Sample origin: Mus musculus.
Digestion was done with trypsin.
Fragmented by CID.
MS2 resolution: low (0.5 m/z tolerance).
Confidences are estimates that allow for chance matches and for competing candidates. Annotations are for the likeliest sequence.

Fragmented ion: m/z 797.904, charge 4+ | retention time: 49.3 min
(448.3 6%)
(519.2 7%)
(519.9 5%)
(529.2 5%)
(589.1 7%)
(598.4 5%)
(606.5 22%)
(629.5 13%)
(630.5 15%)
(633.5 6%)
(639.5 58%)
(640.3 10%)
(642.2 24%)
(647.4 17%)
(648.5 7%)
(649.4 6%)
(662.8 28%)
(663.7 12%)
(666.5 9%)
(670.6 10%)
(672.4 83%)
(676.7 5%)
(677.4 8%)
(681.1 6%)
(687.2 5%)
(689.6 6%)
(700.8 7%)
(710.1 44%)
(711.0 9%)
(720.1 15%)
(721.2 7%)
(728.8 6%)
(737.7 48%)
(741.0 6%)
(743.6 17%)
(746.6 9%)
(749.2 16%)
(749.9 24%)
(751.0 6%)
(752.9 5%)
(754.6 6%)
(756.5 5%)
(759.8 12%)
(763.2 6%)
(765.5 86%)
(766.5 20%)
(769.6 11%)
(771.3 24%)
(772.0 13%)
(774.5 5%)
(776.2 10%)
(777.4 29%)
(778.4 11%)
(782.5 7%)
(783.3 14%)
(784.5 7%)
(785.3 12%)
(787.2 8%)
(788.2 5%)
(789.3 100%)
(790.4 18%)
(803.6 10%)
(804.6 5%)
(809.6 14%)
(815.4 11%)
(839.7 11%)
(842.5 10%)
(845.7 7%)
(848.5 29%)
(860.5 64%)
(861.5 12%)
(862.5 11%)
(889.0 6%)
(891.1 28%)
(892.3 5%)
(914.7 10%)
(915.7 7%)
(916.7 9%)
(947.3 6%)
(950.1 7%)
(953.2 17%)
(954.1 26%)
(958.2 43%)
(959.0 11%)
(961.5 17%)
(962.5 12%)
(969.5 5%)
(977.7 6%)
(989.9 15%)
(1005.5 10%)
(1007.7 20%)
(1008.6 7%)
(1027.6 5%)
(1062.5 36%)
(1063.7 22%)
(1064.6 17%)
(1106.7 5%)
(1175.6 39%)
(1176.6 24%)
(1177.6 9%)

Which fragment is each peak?
y4	448.3
y5 +A	519.2
y6 +Q	647.4
y7 +V	746.6
y8 +G	803.6
y9 +G	860.5
y10 +T	961.5
y11 +T	1062.5
y12 +L	1175.6
y19++	954.1
y20++ +A	989.9
b11++	606.5
b13++ +AG	670.6
b14++ +V	720.1
b18++	958.2
b19++ +V	1007.7
b19+++	672.4
b20+++ +L	710.1
y6 isotope	648.5
y8 isotope	804.6
y9 isotope	861.5
y10 isotope	962.5
y11 isotope	1063.7
y12 isotope	1176.6

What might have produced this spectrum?
GPEENKEQAEVAGVKPNHVLTTGGVQADASR
Chance of being right: 99%
Alternative assignments: none found